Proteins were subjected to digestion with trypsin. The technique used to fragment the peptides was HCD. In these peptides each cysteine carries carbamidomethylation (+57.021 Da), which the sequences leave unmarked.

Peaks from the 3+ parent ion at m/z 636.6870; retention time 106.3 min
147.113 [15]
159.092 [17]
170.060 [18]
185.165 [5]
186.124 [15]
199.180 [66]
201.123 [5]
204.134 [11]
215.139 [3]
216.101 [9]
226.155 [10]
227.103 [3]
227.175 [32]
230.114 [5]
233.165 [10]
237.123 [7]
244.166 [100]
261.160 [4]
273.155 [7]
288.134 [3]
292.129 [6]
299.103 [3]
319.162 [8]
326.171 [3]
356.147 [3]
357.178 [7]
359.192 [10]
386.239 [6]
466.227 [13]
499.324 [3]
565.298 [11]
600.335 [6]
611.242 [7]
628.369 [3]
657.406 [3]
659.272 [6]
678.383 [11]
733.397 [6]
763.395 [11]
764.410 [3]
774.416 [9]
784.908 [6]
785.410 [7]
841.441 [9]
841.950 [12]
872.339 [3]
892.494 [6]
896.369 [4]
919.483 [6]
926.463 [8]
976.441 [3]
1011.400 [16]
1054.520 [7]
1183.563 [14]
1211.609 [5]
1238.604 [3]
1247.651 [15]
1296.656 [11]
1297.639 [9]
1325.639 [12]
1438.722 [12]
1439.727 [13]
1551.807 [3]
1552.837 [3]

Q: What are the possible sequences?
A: ILLSGKLEQYYQIDPK (very strong)

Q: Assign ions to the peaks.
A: 147.113 y1, 186.124 internal GK, 199.180 a2, 201.123 internal LS, 226.155 y2-H2O, 227.175 b2, 244.166 y2, 273.155 internal SGK, 292.129 internal QY, 326.171 internal IDP, 357.178 internal QID, 359.192 y3, 386.239 internal LSGK, 600.335 y5, 763.395 y6, 784.908 y13 2+, 785.410 y13 2+ 13C, 841.441 y14 2+, 926.463 y7, 1054.520 y8, 1183.563 y9, 1296.656 y10